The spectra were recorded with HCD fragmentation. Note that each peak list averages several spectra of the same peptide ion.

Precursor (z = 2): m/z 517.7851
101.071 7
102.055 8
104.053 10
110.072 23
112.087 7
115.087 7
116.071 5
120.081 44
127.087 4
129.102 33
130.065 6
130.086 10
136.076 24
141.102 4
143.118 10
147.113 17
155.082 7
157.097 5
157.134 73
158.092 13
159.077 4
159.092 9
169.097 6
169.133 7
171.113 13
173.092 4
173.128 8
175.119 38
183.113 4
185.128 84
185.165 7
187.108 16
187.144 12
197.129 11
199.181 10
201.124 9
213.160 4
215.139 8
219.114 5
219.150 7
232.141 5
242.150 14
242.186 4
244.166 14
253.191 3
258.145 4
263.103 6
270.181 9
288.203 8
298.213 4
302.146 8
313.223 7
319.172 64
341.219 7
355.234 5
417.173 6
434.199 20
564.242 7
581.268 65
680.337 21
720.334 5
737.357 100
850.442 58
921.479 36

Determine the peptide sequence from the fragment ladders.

The precursor sits at m/z 517.7851 with charge 2+, so the neutral mass is 1033.556 Da.

Start at 19.018 (water plus a proton) and follow the y series from the C-terminus:
y1 175.119: +156.101 = R
y2 232.141: +57.022 = G
y3 319.172: +87.031 = S
y4 434.199: +115.027 = D
y5 581.268: +147.069 = F
y6 680.337: +99.069 = V
y7 737.357: +57.020 = G
y8 850.442: +113.085 = L/I
y9 921.479: +71.037 = A
What remains between the final y ion and the whole peptide (MH+)? 113.08 = L/I

The b series is read from the N-terminus and starts from a proton (1.007):
b2 185.128: +184.121 = maybe A + L/I; order not shown
b3 298.213: +113.085 = L/I
b4 355.234: +57.021 = G

This spectrum was matched to IALGVFDSGR, which has a computed mass of 1033.556 Da. Note that the steps do not separate L from I.

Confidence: confident
Ions assigned: y7 = 737.357, b2 = 185.128, a2 = 157.134, y5 = 581.268, y3 = 319.172, y8 = 850.442, immonium F = 120.081, y1 = 175.119, y9 = 921.479, int(GV-28) = 129.102, y6 = 680.337, y4 = 434.199, int(ALG) = 242.150, int(LG) = 171.113, y1-17 = 158.092, int(LG-28) = 143.118, int(LGV) = 270.181, y3-17 = 302.146, int(ALGV) = 341.219, y5-17 = 564.242, immonium R-17 = 112.087, int(FD) = 263.103, y4-17 = 417.173, y2 = 232.141, b4 = 355.234, int(GV) = 157.097, y7-17 = 720.334, b3 = 298.213